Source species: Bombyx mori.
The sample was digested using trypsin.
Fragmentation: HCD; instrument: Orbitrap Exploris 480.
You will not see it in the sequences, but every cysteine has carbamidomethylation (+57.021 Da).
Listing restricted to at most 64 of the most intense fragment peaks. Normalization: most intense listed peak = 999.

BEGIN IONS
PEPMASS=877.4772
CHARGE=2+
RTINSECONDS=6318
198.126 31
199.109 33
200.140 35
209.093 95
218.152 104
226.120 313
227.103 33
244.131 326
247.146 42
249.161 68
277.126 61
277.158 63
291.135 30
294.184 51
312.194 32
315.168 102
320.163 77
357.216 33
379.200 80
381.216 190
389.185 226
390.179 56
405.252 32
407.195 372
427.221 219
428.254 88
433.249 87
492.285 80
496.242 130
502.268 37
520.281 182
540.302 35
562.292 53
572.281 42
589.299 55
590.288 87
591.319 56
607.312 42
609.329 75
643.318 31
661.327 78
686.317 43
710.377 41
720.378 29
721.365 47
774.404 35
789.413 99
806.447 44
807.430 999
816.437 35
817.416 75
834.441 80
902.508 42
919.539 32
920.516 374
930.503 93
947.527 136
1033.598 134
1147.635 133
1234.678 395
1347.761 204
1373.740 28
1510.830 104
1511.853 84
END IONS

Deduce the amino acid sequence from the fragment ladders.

The 2+ precursor ion, m/z 877.4772, has neutral mass 1752.940 Da.

y ladder as read from the C-terminus, with water plus a proton (19.018) as the base:
y2 218.152: +199.134 = perhaps A + K (order unknown)
y3 381.216: +163.064 = Y
y4 496.242: +115.026 = D
y5 609.329: +113.087 = L/I
y6 710.377: +101.048 = T
y7 807.430: +97.053 = P
y8 920.516: +113.086 = L/I
y9 1033.598: +113.082 = L/I
y10 1147.635: +114.037 = N
y11 1234.678: +87.043 = S
y12 1347.761: +113.083 = L/I
y13 1510.830: +163.069 = Y
Remainder from the last y ion to MH+: 243.12 = perhaps D + K, or G + W, or R + S (order unknown)

Series: b; read from: N-terminus; start: a proton (1.007):
b2 244.131: +243.124 = perhaps D + K, or R + S (order unknown)
b3 407.195: +163.064 = Y
b4 520.281: +113.086 = L/I
b5 607.312: +87.031 = S
b7 834.441: +227.129 = perhaps A + R, or L/I + N, or Q + V (order unknown)
b8 947.527: +113.086 = L/I
b(n) 1373.740: +426.213 = unidentified residues
Last b ion to MH+ minus water: 362.20 = unidentified residues

What the steps support is <gap 243.124>YLSNLLPTLDY<gap 199.134>; they leave the rest open. I and L are not distinguished.

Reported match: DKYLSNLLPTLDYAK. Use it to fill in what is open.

- DK: calculated 243.122, observed 243.124
- AK: calculated 199.132, observed 199.134
Total: 1752.930 Da calculated, 1752.940 Da from the precursor.

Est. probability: 0.99
Identified fragments: 199.11 (int. PT) | 200.14 (y(2)-H2O) | 218.15 (y(2)) | 226.12 (b(2)-H2O) | 227.10 (b(2)-NH3) | 244.13 (b(2)) | 249.16 (int. YL-CO) | 277.16 (int. YL) | 294.18 (int. LPT-H2O) | 312.19 (int. LPT) | 315.17 (int. LSN) | 379.20 (a(3)) | 381.22 (y(3)) | 389.19 (b(3)-H2O) | 405.25 (int. KYL) | 407.20 (b(3)) | 427.22 (int. PTLD) | 428.25 (int. LSNL) | 492.29 (a(4)) | 496.24 (y(4)) | 502.27 (b(4)-H2O) | 520.28 (b(4)) | 589.30 (b(5)-H2O) | 590.29 (b(5)-NH3) | 591.32 (y(5)-H2O) | 607.31 (b(5)) | 609.33 (y(5)) | 661.33 (int. PTLDYA) | 710.38 (y(6)) | 789.41 (y(7)-H2O) | 806.45 (a(7)) | 807.43 (y(7)) | 816.44 (b(7)-H2O) | 817.42 (b(7)-NH3) | 834.44 (b(7)) | 902.51 (y(8)-H2O) | 920.52 (y(8)) | 930.50 (b(8)-NH3) | 947.53 (b(8)) | 1033.60 (y(9)) | 1147.64 (y(10)) | 1234.68 (y(11)) | 1347.76 (y(12)) | 1373.74 (b(12)) | 1510.83 (y(13))